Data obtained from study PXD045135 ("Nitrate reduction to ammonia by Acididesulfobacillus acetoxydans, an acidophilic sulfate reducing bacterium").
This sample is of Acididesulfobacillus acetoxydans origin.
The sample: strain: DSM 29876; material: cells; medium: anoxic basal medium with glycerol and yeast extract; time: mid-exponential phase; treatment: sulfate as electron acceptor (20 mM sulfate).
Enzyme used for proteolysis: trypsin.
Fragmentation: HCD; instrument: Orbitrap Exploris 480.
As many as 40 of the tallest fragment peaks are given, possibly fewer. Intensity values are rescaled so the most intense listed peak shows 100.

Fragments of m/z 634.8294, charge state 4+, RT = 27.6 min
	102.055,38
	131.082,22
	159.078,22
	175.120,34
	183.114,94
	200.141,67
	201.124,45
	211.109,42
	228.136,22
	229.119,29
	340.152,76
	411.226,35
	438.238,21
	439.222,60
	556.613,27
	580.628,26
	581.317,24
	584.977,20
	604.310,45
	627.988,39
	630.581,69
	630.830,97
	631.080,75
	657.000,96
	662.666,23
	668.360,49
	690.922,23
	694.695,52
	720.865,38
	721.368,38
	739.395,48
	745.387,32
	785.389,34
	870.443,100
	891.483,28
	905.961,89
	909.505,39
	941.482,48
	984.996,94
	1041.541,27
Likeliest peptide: unidentified